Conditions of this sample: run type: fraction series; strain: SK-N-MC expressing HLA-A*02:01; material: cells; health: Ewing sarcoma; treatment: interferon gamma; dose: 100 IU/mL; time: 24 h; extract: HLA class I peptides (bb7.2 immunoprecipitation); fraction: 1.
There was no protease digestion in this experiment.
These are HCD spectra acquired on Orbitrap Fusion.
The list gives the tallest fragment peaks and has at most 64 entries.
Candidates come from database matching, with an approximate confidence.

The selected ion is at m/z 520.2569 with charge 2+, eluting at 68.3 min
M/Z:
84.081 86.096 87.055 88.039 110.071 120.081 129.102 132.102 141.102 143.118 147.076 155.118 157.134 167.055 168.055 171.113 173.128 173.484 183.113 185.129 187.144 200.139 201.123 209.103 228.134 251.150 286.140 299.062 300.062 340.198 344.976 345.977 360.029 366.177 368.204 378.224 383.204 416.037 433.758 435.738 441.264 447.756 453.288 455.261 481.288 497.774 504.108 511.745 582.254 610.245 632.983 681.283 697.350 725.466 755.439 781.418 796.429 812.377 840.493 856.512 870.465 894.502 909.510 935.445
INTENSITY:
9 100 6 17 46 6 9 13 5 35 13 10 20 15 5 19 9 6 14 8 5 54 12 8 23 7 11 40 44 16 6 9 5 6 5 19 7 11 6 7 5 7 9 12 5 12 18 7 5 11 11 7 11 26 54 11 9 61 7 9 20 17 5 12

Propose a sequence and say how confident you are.
NLDDELHAI
Assignment confidence: 99%

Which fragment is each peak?
ion	m/z
y1	132.102
y3	340.198
y6	697.350
y7	812.377
b2	228.134
y2-18	185.129
a1	87.055
a2	200.139
precursor-17^2	511.745
L/I immonium	86.096
D immonium	88.039
H immonium	110.071

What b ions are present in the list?
b2.

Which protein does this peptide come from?
Transmembrane protein 135 (TMEM135, Q86UB9), residues 323 to 331.